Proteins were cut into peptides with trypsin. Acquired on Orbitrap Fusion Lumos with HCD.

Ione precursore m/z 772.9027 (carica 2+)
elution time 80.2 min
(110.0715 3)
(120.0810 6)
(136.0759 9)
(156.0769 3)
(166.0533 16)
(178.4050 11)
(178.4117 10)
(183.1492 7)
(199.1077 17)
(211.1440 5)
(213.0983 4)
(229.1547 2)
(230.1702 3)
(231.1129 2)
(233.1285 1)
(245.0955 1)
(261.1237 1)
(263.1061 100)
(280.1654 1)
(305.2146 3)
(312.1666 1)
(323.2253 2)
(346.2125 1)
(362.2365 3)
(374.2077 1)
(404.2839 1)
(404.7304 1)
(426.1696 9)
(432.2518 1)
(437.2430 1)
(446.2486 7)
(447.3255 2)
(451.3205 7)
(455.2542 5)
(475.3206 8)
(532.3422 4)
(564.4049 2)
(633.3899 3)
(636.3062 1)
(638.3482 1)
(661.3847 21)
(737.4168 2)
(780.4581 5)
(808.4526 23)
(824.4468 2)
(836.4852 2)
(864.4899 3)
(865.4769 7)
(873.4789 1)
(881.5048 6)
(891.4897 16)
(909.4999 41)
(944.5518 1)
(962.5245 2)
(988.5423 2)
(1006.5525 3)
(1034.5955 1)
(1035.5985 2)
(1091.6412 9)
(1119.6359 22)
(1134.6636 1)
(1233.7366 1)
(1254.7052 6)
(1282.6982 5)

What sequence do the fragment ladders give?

The precursor is at m/z 772.9027, its charge is 2+, and its neutral mass is 1543.791 Da.

Reading from the C-terminal end, the y series starts at water plus a proton (19.018):
y1 166.0533: +147.0355 = M(+15.99)
y2 263.1061: +97.0528 = P
y3 426.1696: +163.0635 = Y
y5 636.3062: +210.1366 = possibly L/I + P
Last y ion to MH+: 908.49 = a gap, left open

b series, read from the N-terminus, starting from a proton (1.007):
b1 362.2365: +361.2292 = G with the terminal +304.21
b2 475.3206: +113.0841 = L/I
b3 532.3422: +57.0216 = G
b4 661.3847: +129.0425 = E
b5 808.4526: +147.0679 = F
b6 909.4999: +101.0473 = T
b7 1006.5525: +97.0526 = P
b8 1119.6359: +113.0834 = L/I
b9 1282.6982: +163.0623 = Y
Last b ion to MH+ minus water: 244.09 = possibly D + E, or M(+15.99) + P

The spectrum matches [TMTpro]-GLGEFTPLYPM[Oxidation], whose calculated mass is 1543.792 Da. Caveat: nothing in these steps tells L from I.

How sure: 99%
Ions assigned: y1 166.05, y2 263.11, y3 426.17, y5 636.31, b1 362.24, b2 475.32, b3 532.34, b4 661.38, b5 808.45, b6 909.50, b7 1006.55, b8 1119.64, b9 1282.70, y2-CH4SO 199.11, y2-H2O 245.10, b6-H2O 891.49, b7-H2O 988.54, a2 447.33, a4 633.39, a5 780.46, a6 881.50, a8 1091.64, a9 1254.71, internal PL-CO 183.15, internal PL 211.14, internal YP-CO 233.13, internal YP 261.12, internal PLY 374.21, imm F 120.08, imm Y 136.08, whole tag 305.21